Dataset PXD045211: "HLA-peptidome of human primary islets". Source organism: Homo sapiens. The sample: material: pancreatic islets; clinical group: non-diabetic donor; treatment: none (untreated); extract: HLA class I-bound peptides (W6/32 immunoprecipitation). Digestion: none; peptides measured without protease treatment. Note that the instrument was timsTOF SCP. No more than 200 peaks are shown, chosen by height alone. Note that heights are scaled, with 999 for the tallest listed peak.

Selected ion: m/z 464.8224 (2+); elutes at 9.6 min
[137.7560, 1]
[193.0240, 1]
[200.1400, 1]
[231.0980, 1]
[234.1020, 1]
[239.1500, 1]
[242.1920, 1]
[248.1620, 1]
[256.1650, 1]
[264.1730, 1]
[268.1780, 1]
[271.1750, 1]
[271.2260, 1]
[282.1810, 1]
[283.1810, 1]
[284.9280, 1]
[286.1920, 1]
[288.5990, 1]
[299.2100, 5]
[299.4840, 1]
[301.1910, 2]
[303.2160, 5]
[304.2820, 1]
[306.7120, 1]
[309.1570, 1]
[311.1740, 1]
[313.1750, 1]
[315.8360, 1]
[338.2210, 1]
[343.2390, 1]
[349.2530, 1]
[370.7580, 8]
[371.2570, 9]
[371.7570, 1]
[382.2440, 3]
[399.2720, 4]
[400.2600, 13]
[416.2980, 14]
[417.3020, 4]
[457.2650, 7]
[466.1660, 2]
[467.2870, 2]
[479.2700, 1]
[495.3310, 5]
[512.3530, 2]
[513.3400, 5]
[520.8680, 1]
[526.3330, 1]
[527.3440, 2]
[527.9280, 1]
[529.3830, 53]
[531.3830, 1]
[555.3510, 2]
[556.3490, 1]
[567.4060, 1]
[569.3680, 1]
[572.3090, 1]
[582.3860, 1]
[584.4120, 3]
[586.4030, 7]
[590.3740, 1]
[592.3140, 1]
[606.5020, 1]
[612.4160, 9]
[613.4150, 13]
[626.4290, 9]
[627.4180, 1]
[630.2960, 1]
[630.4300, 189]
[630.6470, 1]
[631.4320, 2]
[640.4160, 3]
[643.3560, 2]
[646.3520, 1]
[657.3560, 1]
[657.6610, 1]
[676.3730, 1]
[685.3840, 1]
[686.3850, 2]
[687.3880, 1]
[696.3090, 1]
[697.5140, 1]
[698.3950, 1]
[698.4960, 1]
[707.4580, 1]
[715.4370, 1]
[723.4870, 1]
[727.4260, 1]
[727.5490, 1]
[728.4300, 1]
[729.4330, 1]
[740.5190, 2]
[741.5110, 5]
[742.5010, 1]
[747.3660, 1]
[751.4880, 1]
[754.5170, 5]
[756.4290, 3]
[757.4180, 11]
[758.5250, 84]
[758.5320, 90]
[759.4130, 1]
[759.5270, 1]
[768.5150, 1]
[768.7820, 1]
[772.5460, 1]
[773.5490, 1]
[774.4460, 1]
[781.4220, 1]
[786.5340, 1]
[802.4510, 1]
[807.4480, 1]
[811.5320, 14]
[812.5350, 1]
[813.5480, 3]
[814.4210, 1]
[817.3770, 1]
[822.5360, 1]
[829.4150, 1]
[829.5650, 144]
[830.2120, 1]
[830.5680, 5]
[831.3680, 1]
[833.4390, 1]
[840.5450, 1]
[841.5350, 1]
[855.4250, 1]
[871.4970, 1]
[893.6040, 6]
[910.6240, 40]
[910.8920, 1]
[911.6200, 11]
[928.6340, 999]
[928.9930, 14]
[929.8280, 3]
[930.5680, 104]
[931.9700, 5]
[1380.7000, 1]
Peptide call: VAKTILKR [98%]
Mods: none
Molecular formula: C42H81N13O10
Calculated mass: 927.6229 Da
Mass error: +7.9 ppm
Bonds covered: 7 of 7
Precursor neutral mass: 927.630 Da
Annotation: 282.18 [b3-NH3], 283.18 [internal AKT-H2O], 299.21 [b3], 301.19 [internal AKT], 303.22 [y2], 306.71 [y5-H2O²⁺], 343.24 [internal KTI], 370.76 [y6-H2O²⁺], 371.26 [y6-NH3²⁺], 371.76 [y6-NH3²⁺+i], 382.24 [b4-H2O], 399.27 [y3-NH3], 400.26 [b4], 416.30 [y3], 417.30 [y3+i], 495.33 [b5-H2O], 512.35 [y4-NH3], 513.34 [b5], 529.38 [y4], 612.42 [y5-H2O], 626.43 [b6], 630.43 [y5], 631.43 [y5+i], 740.52 [y6-H2O], 754.52 [b7], 758.53 [y6], 759.53 [y6+i], 829.57 [y7], 830.57 [y7+i], 928.63 [parent]